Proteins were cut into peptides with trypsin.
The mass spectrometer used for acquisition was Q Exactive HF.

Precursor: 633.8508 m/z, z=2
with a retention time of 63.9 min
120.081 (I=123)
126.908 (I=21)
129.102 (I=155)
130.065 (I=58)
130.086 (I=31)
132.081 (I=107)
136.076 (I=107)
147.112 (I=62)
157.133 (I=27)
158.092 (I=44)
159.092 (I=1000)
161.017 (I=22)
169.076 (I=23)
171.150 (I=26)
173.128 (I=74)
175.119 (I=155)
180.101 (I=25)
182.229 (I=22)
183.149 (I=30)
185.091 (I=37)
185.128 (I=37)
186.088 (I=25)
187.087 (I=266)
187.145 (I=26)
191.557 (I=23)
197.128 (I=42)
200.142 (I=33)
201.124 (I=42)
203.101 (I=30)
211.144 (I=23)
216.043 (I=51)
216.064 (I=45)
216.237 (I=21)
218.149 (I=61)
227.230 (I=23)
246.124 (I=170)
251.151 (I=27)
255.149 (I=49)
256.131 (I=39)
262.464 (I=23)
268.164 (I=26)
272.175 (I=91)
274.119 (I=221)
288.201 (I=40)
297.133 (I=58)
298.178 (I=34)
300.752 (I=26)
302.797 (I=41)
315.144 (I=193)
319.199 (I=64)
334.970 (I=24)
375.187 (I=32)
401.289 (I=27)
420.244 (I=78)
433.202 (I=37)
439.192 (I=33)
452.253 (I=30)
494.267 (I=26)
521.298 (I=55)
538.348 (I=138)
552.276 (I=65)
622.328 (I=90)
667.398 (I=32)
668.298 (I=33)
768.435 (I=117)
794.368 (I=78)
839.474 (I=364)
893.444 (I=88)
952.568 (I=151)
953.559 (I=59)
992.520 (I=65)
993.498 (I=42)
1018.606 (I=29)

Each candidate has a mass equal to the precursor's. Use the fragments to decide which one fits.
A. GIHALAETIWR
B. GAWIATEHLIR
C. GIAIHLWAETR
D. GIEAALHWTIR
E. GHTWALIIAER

Choice B, GAWIATEHLIR.

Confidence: very high
Peaks accounted for: 175.12 = y1 +R, 288.20 = y2 +I, 401.29 = y3 +L, 538.35 = y4 +H, 667.40 = y5 +E, 768.44 = y6 +T, 839.47 = y7 +A, 420.24 = y7++, 952.57 = y8 +I, 315.14 = b3 +GAW, 158.09 = y1-NH3, 297.13 = b3-H2O, 157.13 = internal-IA-CO, 185.13 = internal-IA, 251.15 = internal-HL, 439.19 = internal-ATEH, 159.09 = immonium W